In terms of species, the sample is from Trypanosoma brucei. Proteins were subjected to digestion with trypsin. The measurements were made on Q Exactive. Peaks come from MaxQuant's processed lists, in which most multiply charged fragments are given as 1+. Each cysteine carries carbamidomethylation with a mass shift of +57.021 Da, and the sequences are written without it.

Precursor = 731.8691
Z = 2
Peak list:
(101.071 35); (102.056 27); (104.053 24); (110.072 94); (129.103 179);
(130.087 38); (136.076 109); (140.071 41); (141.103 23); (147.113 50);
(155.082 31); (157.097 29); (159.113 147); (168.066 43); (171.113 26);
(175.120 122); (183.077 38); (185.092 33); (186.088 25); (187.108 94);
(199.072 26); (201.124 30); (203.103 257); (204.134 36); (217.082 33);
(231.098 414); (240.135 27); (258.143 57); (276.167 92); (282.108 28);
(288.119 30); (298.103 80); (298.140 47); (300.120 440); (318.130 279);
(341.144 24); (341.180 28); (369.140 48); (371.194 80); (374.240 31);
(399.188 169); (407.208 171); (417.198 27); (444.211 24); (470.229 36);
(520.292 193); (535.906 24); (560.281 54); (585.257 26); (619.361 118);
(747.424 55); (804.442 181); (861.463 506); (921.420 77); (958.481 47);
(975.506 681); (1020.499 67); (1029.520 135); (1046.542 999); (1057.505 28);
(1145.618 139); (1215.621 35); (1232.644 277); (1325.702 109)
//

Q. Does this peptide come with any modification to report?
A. Modifications to report: none.

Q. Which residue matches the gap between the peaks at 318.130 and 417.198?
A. Peak-to-peak difference 99.068; matches valine (V), residue mass 99.068.

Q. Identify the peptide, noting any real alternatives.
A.
1. TESVANGGQVLMTR (prob. 99%)

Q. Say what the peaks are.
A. {"101.07": "imm. Q", "102.06": "imm. E", "104.05": "imm. M", "159.11": "internal SV-CO", "171.11": "internal VA", "175.12": "y1", "186.09": "internal AN", "187.11": "internal SV", "199.07": "internal ES-H2O", "203.10": "a2", "217.08": "internal ES", "231.10": "b2", "240.14": "internal SVA-H2O", "258.14": "internal SVA", "276.17": "y2", "300.12": "b3-H2O", "318.13": "b3", "399.19": "b4-H2O", "407.21": "y3", "417.20": "b4", "470.23": "b5-H2O", "520.29": "y4", "585.26": "b6-NH3", "619.36": "y5", "747.42": "y6", "804.44": "y7", "861.46": "y8", "958.48": "y9-NH3", "975.51": "y9", "1029.52": "y10-NH3", "1046.54": "y10", "1145.62": "y11", "1215.62": "y12-NH3", "1232.64": "y12"}

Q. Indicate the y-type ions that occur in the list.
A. y1, y2, y3, y4, y5, y6, y7, y8, y9, y10, y11 and y12.